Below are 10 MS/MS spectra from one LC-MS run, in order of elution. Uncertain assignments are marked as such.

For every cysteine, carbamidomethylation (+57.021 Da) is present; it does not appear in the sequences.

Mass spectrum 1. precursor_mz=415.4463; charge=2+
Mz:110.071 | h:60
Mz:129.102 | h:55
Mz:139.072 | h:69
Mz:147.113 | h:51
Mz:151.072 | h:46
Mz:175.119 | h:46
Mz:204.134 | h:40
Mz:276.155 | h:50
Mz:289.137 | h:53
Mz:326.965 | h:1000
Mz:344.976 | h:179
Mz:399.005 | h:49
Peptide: unidentified

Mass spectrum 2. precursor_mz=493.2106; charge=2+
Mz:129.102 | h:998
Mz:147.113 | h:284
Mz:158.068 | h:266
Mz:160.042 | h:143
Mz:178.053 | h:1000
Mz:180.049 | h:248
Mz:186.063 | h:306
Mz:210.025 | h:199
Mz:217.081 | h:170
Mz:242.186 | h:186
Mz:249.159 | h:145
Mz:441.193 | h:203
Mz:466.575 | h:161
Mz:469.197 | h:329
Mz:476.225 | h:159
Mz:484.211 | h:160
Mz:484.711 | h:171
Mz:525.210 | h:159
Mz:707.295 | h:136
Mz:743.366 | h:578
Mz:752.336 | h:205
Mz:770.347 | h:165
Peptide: not identified

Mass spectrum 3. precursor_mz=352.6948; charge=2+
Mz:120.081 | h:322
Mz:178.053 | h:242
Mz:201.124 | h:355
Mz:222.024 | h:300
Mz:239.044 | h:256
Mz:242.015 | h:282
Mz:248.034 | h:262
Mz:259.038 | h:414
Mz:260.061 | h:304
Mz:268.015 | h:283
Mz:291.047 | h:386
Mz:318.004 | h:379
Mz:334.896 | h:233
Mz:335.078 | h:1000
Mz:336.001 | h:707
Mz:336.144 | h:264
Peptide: no peptide assigned

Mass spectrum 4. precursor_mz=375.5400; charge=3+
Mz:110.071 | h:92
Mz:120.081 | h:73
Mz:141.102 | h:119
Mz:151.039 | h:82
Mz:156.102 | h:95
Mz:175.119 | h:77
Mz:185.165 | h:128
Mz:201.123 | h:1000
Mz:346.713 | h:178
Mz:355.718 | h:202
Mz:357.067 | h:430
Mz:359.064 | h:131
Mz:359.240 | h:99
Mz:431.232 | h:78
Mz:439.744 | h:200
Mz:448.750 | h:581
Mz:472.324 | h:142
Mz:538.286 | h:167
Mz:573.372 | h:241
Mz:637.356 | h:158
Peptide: DIGEHTILAR
Assignment confidence: 98%
Alternatives: none found
Assignments: {"110.071": "H immonium", "175.119": "y_1", "201.123": "a_2", "346.713": "y_6-H2O++", "355.718": "y_6++", "359.240": "y_3", "439.744": "y_8-H2O++", "448.750": "y_8++", "472.324": "y_4", "573.372": "y_5"}

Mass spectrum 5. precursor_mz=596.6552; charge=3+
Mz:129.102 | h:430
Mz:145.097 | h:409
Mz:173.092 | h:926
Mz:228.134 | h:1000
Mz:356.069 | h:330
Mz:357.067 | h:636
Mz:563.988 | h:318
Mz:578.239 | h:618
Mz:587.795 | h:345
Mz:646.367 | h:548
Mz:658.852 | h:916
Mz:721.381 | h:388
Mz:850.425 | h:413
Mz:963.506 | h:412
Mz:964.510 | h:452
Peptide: no peptide assigned

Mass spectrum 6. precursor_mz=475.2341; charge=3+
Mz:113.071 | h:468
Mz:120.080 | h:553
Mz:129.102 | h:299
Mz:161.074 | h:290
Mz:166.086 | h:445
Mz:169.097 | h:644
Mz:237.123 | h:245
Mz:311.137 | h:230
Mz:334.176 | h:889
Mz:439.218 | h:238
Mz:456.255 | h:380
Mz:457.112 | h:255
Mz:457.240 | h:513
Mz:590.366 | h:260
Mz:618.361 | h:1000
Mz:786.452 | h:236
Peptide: none found

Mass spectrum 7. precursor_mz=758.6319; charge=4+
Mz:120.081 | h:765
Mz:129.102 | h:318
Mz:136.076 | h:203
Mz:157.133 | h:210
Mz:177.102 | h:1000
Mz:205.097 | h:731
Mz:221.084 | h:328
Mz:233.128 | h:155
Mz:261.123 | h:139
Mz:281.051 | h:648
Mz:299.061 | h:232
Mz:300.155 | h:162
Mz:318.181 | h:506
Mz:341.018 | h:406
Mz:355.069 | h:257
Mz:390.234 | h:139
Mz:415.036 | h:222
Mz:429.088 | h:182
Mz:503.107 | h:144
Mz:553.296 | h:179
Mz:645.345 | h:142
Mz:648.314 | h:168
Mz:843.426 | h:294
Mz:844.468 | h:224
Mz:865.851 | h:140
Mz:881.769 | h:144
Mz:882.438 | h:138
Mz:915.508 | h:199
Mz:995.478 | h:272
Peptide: GFLADPYGSEKPLFTITAQNAEQYKDK
Assignment confidence: 90%
Alternatives: none found
Assignments: {"120.081": "F immonium", "129.102": "y_1-H2O", "136.076": "Y immonium", "177.102": "a_2", "205.097": "b_2", "233.128": "internal PY-CO", "261.123": "internal PY", "300.155": "internal LAD", "318.181": "b_3", "390.234": "y_3", "553.296": "y_4", "648.314": "y_11++", "843.426": "y_22+++", "881.769": "y_23+++", "995.478": "y_8"}

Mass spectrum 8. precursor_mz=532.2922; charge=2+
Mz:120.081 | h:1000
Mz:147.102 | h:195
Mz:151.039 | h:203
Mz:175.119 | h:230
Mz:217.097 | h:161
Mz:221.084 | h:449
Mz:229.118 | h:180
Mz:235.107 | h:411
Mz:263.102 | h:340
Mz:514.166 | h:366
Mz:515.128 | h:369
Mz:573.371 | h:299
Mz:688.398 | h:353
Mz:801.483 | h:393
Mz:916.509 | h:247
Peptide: FDIRRSNR
Assignment confidence: 80%
Alternatives: none found
Assignments: {"120.081": "F immonium", "175.119": "y_1", "229.118": "internal DI", "235.107": "a_2", "263.102": "b_2", "688.398": "b_5", "801.483": "y_6", "916.509": "y_7"}

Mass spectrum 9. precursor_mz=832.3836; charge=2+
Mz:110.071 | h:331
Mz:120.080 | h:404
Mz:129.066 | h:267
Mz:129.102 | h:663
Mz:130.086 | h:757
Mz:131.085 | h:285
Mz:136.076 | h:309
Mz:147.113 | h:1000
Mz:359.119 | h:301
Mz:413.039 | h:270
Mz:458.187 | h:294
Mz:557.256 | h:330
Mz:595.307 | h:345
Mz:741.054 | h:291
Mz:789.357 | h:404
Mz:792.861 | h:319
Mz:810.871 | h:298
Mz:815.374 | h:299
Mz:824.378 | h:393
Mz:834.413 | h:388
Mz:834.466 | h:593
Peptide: none found

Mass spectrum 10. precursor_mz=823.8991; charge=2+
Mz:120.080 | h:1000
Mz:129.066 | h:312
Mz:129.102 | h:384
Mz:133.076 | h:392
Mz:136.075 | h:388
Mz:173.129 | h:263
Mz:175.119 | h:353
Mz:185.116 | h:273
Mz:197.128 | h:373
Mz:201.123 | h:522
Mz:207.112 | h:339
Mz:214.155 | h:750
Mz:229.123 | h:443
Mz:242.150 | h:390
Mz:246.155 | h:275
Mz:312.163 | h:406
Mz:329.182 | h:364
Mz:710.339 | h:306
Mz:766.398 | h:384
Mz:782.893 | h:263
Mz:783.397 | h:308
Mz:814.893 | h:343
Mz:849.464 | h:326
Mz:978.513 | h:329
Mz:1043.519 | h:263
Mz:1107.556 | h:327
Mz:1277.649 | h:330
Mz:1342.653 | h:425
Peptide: QLSFEEFIM(+15.99)LM(+15.99)AR
Assignment confidence: 50%
Alternatives: none found
Assignments: {"120.080": "F immonium", "175.119": "y_1", "214.155": "a_2", "242.150": "b_2", "246.155": "y_2", "329.182": "b_3", "766.398": "y_6", "814.893": "parent-H2O++", "849.464": "y_7-CH4SO", "978.513": "y_8-CH4SO", "1107.556": "y_9-CH4SO"}

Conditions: Sample conditions: material: biological traces on historical clothing; extract: SDS-PAGE single band, trypsin digest. Enzyme used for proteolysis: trypsin. Mass spectrometer: Orbitrap Astral.